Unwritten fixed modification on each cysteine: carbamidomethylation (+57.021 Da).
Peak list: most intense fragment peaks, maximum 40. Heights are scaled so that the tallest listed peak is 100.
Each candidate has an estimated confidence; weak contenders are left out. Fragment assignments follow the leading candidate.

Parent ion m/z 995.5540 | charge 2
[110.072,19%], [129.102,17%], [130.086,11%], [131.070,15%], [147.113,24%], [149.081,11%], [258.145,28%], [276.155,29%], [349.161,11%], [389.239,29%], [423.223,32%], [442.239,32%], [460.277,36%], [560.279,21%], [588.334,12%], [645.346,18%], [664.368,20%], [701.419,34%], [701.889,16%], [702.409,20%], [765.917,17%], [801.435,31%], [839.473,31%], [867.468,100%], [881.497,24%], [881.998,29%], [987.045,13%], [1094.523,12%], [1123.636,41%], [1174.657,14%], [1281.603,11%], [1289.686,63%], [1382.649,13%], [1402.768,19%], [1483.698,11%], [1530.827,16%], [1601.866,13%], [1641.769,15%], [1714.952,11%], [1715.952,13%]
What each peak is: y1 at 147.113 | y2 at 276.155 | y3 at 389.239 | y4 at 460.277 | y5 at 588.334 | y6 at 701.419 | y10 at 1123.636 | y17^2 at 881.497 | b4 at 442.239 | b9 at 867.468 | b12 at 1174.657 | b13 at 1289.686 | b13^2 at 645.346 | b14 at 1402.768 | b14^2 at 701.889 | b15 at 1530.827 | b15^2 at 765.917 | b16 at 1601.866 | b16^2 at 801.435 | b17 at 1714.952 | y1-H2O at 129.102 | y1-NH3 at 130.086 | a3 at 258.145 | a9 at 839.473 | precursor-NH3^2 at 987.045 | internal-PPLD at 423.223 | internal-PPLDLQ at 664.368 | y17^2+i at 881.998 | b17+i at 1715.952
Sequence: VEGRPGASLPPLDLQALEK
ID confidence: near certain, 99%
Formula: C88H148N24O28
Theoretical neutral mass: 1989.0895 Da
Mass error: +2.0 ppm
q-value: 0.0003
From protein: Pyruvate carboxylase, mitochondrial (PC, P11498)
Location: 974-992
Protein's organism: Homo sapiens

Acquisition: Sample source (organism): Homo sapiens. Conditions of this sample: material: cultured cells incubated with human plasma; treatment: human plasma and biotin (TurboID proximity labeling); extract: streptavidin pull-down of biotinylated proteins. Digest: trypsin. Data were collected with HCD fragmentation on Q Exactive.